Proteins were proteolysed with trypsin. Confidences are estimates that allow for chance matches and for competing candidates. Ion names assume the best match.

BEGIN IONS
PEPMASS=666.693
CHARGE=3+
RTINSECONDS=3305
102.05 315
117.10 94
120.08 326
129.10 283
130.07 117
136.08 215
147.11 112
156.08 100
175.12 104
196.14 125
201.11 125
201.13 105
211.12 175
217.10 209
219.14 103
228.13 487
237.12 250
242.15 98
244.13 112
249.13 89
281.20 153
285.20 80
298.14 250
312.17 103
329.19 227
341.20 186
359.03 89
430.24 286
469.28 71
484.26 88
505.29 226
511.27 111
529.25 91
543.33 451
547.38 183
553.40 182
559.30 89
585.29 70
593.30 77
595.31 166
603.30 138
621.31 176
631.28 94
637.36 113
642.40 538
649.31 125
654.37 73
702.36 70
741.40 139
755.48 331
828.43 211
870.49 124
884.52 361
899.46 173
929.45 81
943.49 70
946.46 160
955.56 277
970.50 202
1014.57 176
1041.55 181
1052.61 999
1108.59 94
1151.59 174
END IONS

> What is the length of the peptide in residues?
Number of residues: 18.

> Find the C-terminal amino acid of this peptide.
Arginine [R].

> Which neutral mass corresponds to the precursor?
1997.057 Da = 3 × (m/z − 1.00728).

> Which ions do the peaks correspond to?
175.12: y1
329.19: y3
430.24: y4
543.33: y5
642.40: y6
755.48: y7
884.52: y8
955.56: y9
1052.61: y10
228.13: b2
946.46: b8
312.17: y3-NH3
469.28: y9-H2O²⁺
242.15: QL internal
102.05: imm(E)
120.08: imm(F)

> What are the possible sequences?
VQLFTNNEPAEIVLTGPR
Conf.: almost certain, 99%
Next best: none close

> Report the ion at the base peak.
m/z 1052.61 corresponds to y10, i.e. the last 10 residues (PAEIVLTGPR), charge 1+.

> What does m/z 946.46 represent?
You are looking at b8 at m/z 946.46, which corresponds to the first 8 residues (VQLFTNNE), charge 1+.

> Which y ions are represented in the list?
y1, y3, y4, y5, y6, y7, y8, y9 and y10.

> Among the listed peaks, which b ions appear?
b2 and b8.